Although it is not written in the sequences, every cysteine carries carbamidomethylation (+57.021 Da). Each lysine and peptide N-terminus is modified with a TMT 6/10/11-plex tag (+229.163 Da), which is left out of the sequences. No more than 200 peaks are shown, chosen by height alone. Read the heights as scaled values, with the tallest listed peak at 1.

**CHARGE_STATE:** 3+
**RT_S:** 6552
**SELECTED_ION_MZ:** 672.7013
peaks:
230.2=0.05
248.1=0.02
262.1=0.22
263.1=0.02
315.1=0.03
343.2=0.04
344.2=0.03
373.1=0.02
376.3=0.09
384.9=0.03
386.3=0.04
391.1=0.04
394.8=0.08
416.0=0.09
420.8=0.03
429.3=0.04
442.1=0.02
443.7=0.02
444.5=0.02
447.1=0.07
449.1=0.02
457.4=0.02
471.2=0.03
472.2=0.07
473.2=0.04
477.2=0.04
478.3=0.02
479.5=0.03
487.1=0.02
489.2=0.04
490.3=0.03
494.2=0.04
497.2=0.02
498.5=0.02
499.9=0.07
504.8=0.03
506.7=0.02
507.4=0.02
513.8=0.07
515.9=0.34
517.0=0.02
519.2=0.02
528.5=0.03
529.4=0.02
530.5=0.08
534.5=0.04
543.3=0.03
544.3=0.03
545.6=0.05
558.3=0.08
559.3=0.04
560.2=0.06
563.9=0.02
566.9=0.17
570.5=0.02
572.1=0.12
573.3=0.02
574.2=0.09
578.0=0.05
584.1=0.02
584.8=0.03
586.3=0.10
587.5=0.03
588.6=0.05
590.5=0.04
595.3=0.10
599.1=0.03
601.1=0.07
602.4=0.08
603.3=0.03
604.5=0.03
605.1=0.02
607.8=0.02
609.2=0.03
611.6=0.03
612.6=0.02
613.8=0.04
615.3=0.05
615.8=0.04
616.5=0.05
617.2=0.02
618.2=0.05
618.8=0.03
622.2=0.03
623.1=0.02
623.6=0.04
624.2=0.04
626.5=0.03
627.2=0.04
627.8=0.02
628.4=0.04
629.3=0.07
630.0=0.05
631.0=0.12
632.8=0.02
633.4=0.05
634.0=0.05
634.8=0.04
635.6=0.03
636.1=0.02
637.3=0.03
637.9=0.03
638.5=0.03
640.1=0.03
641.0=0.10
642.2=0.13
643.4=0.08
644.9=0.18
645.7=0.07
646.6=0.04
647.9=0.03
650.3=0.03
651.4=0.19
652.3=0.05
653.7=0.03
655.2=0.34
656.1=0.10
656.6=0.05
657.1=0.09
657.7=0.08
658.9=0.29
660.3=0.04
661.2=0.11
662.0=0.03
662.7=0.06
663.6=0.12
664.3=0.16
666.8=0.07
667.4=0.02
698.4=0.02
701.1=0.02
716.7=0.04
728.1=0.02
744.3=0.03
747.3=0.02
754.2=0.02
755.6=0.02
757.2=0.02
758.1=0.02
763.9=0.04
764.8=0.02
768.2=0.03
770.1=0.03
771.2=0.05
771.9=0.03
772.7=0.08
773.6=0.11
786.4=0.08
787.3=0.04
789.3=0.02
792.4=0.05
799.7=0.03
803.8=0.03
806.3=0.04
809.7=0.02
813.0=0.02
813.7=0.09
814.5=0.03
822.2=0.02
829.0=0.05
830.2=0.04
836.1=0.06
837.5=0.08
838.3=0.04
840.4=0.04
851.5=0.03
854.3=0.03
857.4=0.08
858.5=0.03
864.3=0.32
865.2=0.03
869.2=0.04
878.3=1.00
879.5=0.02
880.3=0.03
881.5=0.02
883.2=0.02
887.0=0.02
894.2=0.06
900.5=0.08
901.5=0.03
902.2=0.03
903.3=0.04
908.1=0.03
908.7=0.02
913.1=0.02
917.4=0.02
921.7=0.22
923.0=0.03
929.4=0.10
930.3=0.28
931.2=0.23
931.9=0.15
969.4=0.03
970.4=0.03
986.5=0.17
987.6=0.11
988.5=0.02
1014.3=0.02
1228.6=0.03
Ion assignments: [(262.1, "y(2)"), (343.2, "b(1)"), (394.8, "y(6)^2"), (515.9, "y(8)^2"), (558.3, "a(3)"), (586.3, "b(3)"), (655.2, "b(4)-H2O"), (656.1, "b(4)-H2O iso1"), (660.3, "y(5)"), (786.4, "b(5)"), (787.3, "b(5) iso1"), (813.7, "b(12)^2"), (837.5, "y(14)^2"), (857.4, "b(6)"), (858.5, "b(6) iso1"), (878.3, "b(13)^2"), (900.5, "y(7)-NH3"), (901.5, "y(7)-NH3 iso1"), (917.4, "y(7)"), (921.7, "b(14)^2"), (986.5, "b(7)"), (987.6, "b(7) iso1"), (1228.6, "b(9)")]
Sequence: LENSLAELEQLRESR [secure]
Mods: only the fixed ones | Elemental formula: C82[13C]4H147N24[15N]O30 | Theoretical neutral mass: 2015.0850 Da | Bond coverage: 11 of 14 | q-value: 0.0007 | Precursor neutral mass: 2015.082 Da | Order taken from the database: E2-N3, S4-L5, L11-R12

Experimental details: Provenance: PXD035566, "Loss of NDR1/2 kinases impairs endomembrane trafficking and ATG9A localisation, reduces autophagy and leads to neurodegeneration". The biological material was derived from Mus musculus. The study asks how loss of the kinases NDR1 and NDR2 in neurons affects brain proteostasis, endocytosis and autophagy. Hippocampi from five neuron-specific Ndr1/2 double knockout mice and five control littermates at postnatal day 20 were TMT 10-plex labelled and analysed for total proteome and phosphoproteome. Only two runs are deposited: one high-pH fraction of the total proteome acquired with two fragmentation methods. Experimental condition: strain: C57BL/6J background; material: hippocampus; time: postnatal day 20; extract: total proteome (phospho-enrichment flow-through), high-pH reversed-phase fraction; tmt mix: 5 control and 5 Ndr1/2 double knockout hippocampi; fraction: high-pH fraction 4. enzyme=trypsin. The peptide ions were fragmented by CID; the mass spectrometer was Orbitrap Eclipse. Low-resolution MS/MS; allow 0.5 m/z on fragment masses.